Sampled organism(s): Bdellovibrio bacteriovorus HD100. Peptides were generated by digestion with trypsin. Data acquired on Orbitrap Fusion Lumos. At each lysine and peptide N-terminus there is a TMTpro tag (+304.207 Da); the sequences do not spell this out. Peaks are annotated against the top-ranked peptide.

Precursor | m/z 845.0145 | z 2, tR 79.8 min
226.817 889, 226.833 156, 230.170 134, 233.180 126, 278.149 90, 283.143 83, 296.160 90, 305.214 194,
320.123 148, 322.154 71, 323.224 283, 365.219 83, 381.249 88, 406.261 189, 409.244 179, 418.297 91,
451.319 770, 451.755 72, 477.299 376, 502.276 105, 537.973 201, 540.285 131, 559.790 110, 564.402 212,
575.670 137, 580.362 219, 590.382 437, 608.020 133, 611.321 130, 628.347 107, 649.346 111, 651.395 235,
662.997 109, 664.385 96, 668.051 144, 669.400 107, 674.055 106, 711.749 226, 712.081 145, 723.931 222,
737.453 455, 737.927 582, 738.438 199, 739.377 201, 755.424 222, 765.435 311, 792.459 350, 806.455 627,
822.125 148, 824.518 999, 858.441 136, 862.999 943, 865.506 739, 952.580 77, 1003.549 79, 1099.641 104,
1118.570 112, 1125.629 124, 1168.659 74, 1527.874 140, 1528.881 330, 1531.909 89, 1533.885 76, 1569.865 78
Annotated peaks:
mz,ion
451.319,y1+ +K
564.402,y2+ +I
824.518,y4+ +PY
952.580,y5+ +Q
1099.641,y6+ +F
406.261,b1+ +T
477.299,b2+ +A
590.382,b3+ +L
737.453,b4+ +F
865.506,b5+ +Q
1125.629,b7+ +PY
305.214,tag ion
Peptide: TALFQPYIK
Probability correct: 99%
Calculated mass: 1688.0158 Da | Precursor error: -0.8 ppm | Bond coverage: 7 of 8 | Measured neutral mass: 1688.014 Da | Order taken from the database: P6-Y7